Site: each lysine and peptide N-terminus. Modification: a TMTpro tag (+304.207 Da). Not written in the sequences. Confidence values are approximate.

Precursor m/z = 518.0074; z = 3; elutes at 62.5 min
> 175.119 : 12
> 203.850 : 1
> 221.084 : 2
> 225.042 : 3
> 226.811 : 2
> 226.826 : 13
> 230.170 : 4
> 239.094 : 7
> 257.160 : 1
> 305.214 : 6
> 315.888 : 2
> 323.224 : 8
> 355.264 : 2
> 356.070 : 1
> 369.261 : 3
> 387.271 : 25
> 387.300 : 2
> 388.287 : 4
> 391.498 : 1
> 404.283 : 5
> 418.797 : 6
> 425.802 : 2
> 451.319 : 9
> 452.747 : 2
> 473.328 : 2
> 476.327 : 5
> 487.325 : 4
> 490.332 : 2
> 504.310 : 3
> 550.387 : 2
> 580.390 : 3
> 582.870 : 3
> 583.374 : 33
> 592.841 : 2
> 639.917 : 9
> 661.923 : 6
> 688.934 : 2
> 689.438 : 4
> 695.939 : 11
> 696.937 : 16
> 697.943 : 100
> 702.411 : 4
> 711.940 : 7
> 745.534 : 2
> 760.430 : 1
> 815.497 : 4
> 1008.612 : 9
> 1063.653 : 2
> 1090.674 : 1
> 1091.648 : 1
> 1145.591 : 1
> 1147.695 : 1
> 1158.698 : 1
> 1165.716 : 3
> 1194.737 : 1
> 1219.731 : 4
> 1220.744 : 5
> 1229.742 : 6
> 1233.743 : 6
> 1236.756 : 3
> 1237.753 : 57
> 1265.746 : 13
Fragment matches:
  175.12 y1
  387.27 y3
  702.41 y6
  815.50 y7
  369.26 b1 2+
  425.80 b2 2+
  476.33 b3 2+
  583.37 b5 2+
  639.92 b6 2+
  257.16 y2-NH3
  305.21 whole tag
Hits:
#1 KITVDLVR, confident, 99%
Chemical formula: C58[13C]14H128N14[15N]4O18 | Precursor mass error: -0.1 ppm | Share of listed intensity explained: 23% | Cleavages seen: 6 of 7 | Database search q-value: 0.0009 | Measured neutral mass: 1551.000 Da | Order not fixed by the main ion series: V4-D5

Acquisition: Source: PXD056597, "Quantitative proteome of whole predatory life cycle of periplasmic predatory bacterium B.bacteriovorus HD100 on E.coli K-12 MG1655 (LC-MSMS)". The sample is from Bdellovibrio bacteriovorus HD100. Conditions of this sample: strain: HD100 and K-12 MG1655; material: cell pellet; genotype: wild type; medium: Ca/HEPES buffer. Proteins were digested with trypsin. Instrument: Orbitrap Fusion Lumos.